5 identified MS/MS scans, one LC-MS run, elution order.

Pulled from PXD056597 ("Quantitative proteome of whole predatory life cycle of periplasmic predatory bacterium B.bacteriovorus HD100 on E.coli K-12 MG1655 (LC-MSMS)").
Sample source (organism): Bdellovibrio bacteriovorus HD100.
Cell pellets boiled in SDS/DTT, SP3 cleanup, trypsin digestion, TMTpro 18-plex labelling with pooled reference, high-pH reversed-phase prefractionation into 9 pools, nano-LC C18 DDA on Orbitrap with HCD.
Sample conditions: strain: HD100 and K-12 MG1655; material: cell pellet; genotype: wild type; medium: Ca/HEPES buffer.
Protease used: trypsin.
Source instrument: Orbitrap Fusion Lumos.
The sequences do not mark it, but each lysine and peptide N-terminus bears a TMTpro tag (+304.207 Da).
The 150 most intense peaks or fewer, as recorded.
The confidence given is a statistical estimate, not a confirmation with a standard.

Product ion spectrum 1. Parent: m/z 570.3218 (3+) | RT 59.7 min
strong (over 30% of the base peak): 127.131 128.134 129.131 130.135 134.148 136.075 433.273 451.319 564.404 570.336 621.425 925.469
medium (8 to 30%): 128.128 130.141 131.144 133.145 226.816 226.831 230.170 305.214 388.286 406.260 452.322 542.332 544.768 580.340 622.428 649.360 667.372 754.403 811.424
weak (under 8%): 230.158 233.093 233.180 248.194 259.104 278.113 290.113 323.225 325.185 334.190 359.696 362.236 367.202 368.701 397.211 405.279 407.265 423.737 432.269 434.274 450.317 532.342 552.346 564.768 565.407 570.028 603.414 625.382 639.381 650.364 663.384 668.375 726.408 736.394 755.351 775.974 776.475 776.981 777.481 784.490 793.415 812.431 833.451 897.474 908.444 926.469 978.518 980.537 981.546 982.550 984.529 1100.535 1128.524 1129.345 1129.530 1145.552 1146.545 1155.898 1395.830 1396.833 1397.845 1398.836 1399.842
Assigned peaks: 451.32 y1 +K | 564.40 y2 +L | 621.43 y3 +G | 784.49 y4 +Y | 433.27 b1 +Q | 580.34 b2 +F | 667.37 b3 +S | 754.40 b4 +S | 811.42 b5 +G | 925.47 b6 +N | 1145.55 b8 +YG | 603.41 y3-H2O | 649.36 b3-H2O | 736.39 b4-H2O | 793.42 b5-H2O | 908.44 b6-NH3 | 1128.52 b8-NH3 | 405.28 a1 | 552.35 a2 | 639.38 a3 | 726.41 a4 | 897.47 a6 | 259.10 internal SGN | 278.11 internal NY | 136.08 imm Y | 305.21 cleaved tag | 127.13 reporter | 128.13 reporter | 128.13 reporter | 129.13 reporter | 130.14 reporter | 130.14 reporter | 131.14 reporter | 133.15 reporter | 134.15 reporter | 434.27 b1 isotope | 452.32 y1 isotope | 565.41 y2 isotope | 622.43 y3 isotope | 650.36 b3-H2O isotope | 668.38 b3 isotope | 812.43 b5 isotope | 926.47 b6 isotope | 1129.53 b8-NH3 isotope
Assignment: QFSSGNYGLK 0.99
PTMs: only the fixed ones | Intensity explained: 76%

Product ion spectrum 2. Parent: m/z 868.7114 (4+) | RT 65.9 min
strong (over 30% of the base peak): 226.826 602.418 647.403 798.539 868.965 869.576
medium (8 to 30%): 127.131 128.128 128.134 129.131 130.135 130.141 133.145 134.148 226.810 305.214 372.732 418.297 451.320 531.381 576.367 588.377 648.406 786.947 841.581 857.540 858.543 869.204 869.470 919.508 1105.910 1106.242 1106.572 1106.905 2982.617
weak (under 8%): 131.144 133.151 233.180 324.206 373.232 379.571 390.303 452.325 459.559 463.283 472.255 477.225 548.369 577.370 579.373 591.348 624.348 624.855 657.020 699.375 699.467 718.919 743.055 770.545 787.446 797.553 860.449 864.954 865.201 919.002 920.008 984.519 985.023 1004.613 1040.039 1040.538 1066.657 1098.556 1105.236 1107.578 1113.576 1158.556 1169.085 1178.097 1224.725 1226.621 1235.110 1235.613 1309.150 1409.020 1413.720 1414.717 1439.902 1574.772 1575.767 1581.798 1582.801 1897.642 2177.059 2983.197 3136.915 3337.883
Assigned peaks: 451.32 y1 +K | 588.38 y2 +H | 579.37 y4 2+ +KH | 786.95 y7 2+ +HYD | 919.00 y9 2+ +TY | 984.52 y10 2+ +M | 699.38 y11 3+ +Q | 463.28 b2 +TG | 576.37 b3 +I | 647.40 b4 +A | 857.54 b6 +PL | 1004.61 b7 +F | 1040.04 y11-NH3 2+ | 1169.09 y13-NH3 2+ | 548.37 a3 | 472.26 internal PLFN | 305.21 cleaved tag | 127.13 reporter | 128.13 reporter | 128.13 reporter | 129.13 reporter | 130.14 reporter | 130.14 reporter | 131.14 reporter | 133.15 reporter | 133.15 reporter | 134.15 reporter | 452.33 y1 isotope | 577.37 b3 isotope | 648.41 b4 isotope | 787.45 y7 2+ isotope | 858.54 b6 isotope | 985.02 y10 2+ isotope | 1040.54 y11-NH3 2+ isotope
Assignment: TGIAPLFNEEQMTYHYDKHHK 0.99
PTMs: only the fixed ones | Intensity explained: 35%

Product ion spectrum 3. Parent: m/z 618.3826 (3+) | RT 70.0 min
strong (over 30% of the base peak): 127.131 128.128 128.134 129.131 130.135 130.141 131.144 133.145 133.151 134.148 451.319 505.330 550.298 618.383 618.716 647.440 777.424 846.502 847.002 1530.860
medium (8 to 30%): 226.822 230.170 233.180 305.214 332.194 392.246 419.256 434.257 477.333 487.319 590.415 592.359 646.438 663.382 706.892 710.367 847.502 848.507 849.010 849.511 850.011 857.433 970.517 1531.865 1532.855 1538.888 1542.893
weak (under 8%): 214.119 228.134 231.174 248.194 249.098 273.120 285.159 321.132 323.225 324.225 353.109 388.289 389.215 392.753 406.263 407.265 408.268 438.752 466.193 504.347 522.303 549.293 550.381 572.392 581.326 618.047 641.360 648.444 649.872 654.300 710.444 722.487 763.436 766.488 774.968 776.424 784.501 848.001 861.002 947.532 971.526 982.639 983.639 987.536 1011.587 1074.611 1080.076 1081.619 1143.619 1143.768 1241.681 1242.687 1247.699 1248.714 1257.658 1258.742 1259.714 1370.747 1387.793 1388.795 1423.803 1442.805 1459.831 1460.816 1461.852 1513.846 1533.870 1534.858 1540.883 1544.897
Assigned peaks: 451.32 y1 +K | 1143.77 y4 +FIK | 572.39 y4 2+ | 710.44 y6 2+ +FE | 434.26 b1 +E | 581.33 b2 +F | 710.37 b3 +E | 857.43 b4 +F | 970.52 b5 +I | 406.26 a1 | 618.38 precursor 3+ | 305.21 cleaved tag | 127.13 reporter | 128.13 reporter | 128.13 reporter | 129.13 reporter | 130.14 reporter | 130.14 reporter | 131.14 reporter | 133.15 reporter | 133.15 reporter | 134.15 reporter | 618.72 precursor 3+ isotope | 971.53 b5 isotope
Assignment: EFEFIKK 0.90
PTMs: only the fixed ones | Intensity explained: 44%

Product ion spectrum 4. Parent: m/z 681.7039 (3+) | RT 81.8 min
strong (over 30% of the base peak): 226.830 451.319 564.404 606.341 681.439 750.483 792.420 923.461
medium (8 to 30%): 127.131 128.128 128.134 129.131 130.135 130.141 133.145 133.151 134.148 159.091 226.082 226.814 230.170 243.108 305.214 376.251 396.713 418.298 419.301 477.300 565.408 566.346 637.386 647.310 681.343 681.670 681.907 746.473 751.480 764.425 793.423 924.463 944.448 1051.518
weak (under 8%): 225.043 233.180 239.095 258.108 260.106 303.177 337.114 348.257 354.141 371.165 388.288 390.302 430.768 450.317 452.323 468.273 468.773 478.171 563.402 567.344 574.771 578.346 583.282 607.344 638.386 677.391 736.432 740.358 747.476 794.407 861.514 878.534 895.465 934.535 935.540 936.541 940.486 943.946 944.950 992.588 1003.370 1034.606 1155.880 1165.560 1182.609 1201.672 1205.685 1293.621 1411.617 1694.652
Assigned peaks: 451.32 y1 +K | 564.40 y2 +L | 750.48 y3 +W | 878.53 y4 +Q | 992.59 y5 +N | 376.25 b1 +A | 477.30 b2 +T | 606.34 b3 +E | 792.42 b4 +W | 923.46 b5 +M | 1051.52 b6 +Q | 1165.56 b7 +N | 1293.62 b8 +Q | 861.51 y4-NH3 | 348.26 a1 | 578.35 a3 | 764.43 a4 | 895.47 a5 | 243.11 internal QN | 260.11 internal MQ | 371.17 internal QNQ | 159.09 imm W | 305.21 cleaved tag | 127.13 reporter | 128.13 reporter | 128.13 reporter | 129.13 reporter | 130.14 reporter | 130.14 reporter | 133.15 reporter | 133.15 reporter | 134.15 reporter | 452.32 y1 isotope | 565.41 y2 isotope | 607.34 b3 isotope | 751.48 y3 isotope | 793.42 b4 isotope | 924.46 b5 isotope
Assignment: ATEWMQNQWLK 0.99
PTMs: only the fixed ones | Intensity explained: 65%

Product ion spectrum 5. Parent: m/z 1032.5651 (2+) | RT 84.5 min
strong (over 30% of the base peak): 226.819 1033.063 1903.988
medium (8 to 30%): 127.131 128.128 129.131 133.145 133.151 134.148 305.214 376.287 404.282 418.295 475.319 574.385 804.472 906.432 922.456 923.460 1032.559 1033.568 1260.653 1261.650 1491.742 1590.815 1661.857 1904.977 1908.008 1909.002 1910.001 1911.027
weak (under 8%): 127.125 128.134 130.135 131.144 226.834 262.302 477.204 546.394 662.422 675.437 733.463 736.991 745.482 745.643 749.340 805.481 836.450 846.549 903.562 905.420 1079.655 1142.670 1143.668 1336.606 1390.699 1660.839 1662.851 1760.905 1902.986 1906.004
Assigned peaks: 922.46 y7 | 1260.65 y10 +PLQ | 1660.84 y14 | 404.28 b1 +V | 475.32 b2 +A | 574.39 b3 +V | 675.44 b4 +T | 804.47 b5 +E | 1142.67 b8 +PLQ | 905.42 y7-NH3 | 376.29 a1 | 546.39 a3 | 1032.56 precursor 2+ | 305.21 cleaved tag | 127.13 reporter | 127.13 reporter | 128.13 reporter | 128.13 reporter | 129.13 reporter | 130.14 reporter | 131.14 reporter | 133.15 reporter | 133.15 reporter | 134.15 reporter | 805.48 b5 isotope | 923.46 y7 isotope | 1143.67 b8 isotope | 1261.65 y10 isotope
Assignment: VAVTEPLQPGPYFWR 0.90
PTMs: only the fixed ones | Intensity explained: 42%